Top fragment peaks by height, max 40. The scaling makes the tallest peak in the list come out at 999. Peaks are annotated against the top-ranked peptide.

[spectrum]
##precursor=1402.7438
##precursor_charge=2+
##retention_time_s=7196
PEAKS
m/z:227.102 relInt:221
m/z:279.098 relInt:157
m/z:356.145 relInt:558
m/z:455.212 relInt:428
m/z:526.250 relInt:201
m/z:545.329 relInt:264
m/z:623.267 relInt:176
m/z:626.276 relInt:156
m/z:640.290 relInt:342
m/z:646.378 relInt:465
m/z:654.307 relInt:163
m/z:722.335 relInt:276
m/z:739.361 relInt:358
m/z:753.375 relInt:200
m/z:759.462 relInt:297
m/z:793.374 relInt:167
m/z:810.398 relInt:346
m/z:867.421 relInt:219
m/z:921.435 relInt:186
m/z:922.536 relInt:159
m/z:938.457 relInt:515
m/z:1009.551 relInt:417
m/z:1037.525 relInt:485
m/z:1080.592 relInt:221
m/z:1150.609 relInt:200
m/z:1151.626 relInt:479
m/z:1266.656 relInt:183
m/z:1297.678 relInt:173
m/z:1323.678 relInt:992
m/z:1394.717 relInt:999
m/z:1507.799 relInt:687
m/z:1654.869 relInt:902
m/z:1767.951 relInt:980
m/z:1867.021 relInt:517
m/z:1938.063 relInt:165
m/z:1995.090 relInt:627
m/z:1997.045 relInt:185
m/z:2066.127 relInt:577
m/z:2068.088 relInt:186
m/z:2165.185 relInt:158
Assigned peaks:
y5	545.33
y6	646.38
y7	759.46
y9	1009.55
y10	1080.59
y11	1151.63
y12	1266.66
y13	1323.68
y14	1394.72
y15	1507.80
y16	1654.87
y17	1767.95
y18	1867.02
y19	1938.06
y20	1995.09
y21	2066.13
y22	2165.19
b6	640.29
b7	739.36
b8	810.40
b9	867.42
b10	938.46
b11	1037.53
b12	1150.61
b13	1297.68
b6-NH3	623.27
b7-NH3	722.34
b8-NH3	793.37
b10-NH3	921.44
internal PE	227.10
internal PEE	356.15
internal PEEV	455.21
internal PEEVA	526.25
Assignment: LGNPEEVAGAVLFLAGDAASYITGEVLK (confident)
Modified residues: none | Elemental formula: C127H202N30O41 | Share of listed intensity explained: 92% | Cleavages seen: 17 of 27 | Order not fixed by the main ion series: L1-E6, S20-Y21, G24-K28

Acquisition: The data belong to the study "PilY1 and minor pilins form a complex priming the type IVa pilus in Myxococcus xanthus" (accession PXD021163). The sample derives from Myxococcus xanthus DK 1622. Cells lysed in 2% SLS at 95 °C, reduced (TCEP), alkylated (iodoacetamide), acetone precipitated, trypsin digested, C18 desalted; nanoLC C18 120 min gradient on Q Exactive Plus, data-dependent MS/MS, label-free quantification (iBAQ). The enzyme used for digestion was trypsin.